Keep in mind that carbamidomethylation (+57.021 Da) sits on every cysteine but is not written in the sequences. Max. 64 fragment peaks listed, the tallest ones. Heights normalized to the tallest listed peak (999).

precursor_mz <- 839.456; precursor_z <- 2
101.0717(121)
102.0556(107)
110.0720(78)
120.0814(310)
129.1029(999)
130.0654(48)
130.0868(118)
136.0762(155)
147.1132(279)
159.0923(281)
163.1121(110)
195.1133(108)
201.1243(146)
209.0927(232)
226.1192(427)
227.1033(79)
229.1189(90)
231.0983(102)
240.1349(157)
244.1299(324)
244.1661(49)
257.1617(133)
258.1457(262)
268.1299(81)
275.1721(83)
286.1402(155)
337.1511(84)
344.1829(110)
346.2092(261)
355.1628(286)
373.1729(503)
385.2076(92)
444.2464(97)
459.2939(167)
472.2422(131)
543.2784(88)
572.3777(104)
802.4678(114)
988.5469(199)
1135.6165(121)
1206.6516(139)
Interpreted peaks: 147.1132 is y1 | 275.1721 is y2 | 346.2092 is y3 | 459.2939 is y4 | 572.3777 is y5 | 802.4678 is y7 | 988.5469 is y8 | 1135.6165 is y9 | 1206.6516 is y10 | 244.1299 is b2 | 373.1729 is b3 | 472.2422 is b4 | 543.2784 is b5 | 129.1029 is y1-H2O | 130.0868 is y1-NH3 | 257.1617 is y2-H2O | 258.1457 is y2-NH3 | 226.1192 is b2-H2O | 227.1033 is b2-NH3 | 355.1628 is b3-H2O | 444.2464 is a4 | 201.1243 is int. EV-CO | 229.1189 is int. EV | 231.0983 is int. TE | 344.1829 is int. TEL | 101.0717 is imm Q | 102.0556 is imm E | 120.0814 is imm F | 159.0923 is imm W
Best match: DKEVAFWTELLAQK
Posterior probability: 90%
Modifications: none
Elemental formula: C78H120N18O23
Calculated monoisotopic mass: 1676.8774 Da
Share of listed intensity explained: 82%
Bonds covered: 11 of 13
Organism: Equus caballus
Neutral mass: 1676.897 Da
Order not fixed by the main ion series: D1-K2, T8-E9

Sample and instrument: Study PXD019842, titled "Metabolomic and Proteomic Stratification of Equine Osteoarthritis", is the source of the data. Taxon: Equus caballus. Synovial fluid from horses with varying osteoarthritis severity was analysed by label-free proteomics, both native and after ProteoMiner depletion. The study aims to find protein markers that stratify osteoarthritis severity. Sample details: material: synovial fluid; extract: native (no depletion). Enzymatic digestion was performed using trypsin. Measurements were performed with Q Exactive as the instrument.